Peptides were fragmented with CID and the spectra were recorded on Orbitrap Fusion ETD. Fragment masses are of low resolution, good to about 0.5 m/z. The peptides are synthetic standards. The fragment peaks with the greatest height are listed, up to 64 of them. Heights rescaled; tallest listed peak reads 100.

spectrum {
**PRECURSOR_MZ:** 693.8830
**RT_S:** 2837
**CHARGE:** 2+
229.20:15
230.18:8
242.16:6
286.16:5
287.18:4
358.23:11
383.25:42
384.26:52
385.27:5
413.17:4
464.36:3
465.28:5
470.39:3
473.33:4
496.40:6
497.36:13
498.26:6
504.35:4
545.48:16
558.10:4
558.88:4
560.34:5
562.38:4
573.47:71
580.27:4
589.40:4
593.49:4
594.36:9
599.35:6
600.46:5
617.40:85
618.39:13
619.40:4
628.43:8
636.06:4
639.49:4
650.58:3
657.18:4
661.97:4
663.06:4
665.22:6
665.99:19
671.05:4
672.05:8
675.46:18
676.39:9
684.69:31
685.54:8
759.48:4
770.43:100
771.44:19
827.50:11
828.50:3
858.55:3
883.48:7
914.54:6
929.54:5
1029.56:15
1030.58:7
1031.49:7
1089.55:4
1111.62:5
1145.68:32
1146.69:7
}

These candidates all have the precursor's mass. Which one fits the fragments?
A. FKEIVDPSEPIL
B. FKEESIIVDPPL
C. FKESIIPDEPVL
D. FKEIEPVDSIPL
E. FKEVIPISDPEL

Answer: E

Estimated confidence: confident
Peak annotations:
770.43  y(7)
617.40  b(5)
684.69  parent-H2O^2+
771.44  y(7) iso1
1029.56  b(9)
618.39  b(5) iso1
358.23  y(3)
827.50  b(7)
883.48  y(8)
1030.58  b(9) iso1
914.54  b(8)
599.35  b(5)-H2O
1111.62  y(10)
560.34  y(5)
504.35  b(4)
473.33  y(4)
589.40  a(5)
828.50  b(7) iso1